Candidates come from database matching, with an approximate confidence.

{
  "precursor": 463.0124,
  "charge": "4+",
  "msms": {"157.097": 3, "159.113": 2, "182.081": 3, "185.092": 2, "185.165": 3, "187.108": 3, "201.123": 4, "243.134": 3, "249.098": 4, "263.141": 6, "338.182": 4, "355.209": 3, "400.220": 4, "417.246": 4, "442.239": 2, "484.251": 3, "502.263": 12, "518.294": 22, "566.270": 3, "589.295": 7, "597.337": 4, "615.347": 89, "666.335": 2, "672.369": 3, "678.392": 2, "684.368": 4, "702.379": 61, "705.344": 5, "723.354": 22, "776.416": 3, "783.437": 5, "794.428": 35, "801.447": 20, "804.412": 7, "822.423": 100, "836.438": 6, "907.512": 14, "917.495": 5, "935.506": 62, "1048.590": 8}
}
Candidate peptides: {"KQHNGTGVIIVSPTREL": "99%"}
Elemental formula: C80H137N25O25
Monoisotopic mass: 1848.0217 Da
Precursor error: -0.7 ppm
Intensity explained: 89%
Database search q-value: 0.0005
Precursor neutral mass: 1848.020 Da
What each peak is: 157.10 is internal-GV; 159.11 is internal-VS-CO; 185.09 is internal-SP; 187.11 is internal-VS; 243.13 is y2-H2O; 355.21 is internal-PTR; 400.22 is y3-NH3; 417.25 is y3; 442.24 is internal-SPTR; 484.25 is internal-PTRE; 518.29 is y4; 597.34 is y5-H2O; 615.35 is y5; 666.34 is b6; 684.37 is y6-H2O; 702.38 is y6; 705.34 is b7-H2O; 723.35 is b7; 783.44 is y7-H2O; 794.43 is a8; 801.45 is y7; 804.41 is b8-H2O; 822.42 is b8; 907.51 is a9; 917.50 is b9-H2O; 935.51 is b9; 1048.59 is b10

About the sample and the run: Taxonomy: Caenorhabditis elegans. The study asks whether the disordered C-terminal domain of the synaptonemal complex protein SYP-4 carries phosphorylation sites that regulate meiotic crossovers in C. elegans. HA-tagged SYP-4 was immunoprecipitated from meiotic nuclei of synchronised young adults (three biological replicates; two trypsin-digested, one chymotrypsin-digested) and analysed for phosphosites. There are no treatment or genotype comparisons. Sample conditions: strain: syp-4::ha(ie29); gfp::cosa-1(meIs8); genotype: HA-tagged SYP-4, GFP-tagged COSA-1; material: meiotic nuclei from germline; time: young adult (48 hours after L1); medium: peptone-enriched nematode growth medium with E. coli OP50; treatment: bait: anti-HA antibody (SYP-4::HA); extract: anti-HA immunoprecipitation, in-gel digestion. The digestion used chymotrypsin.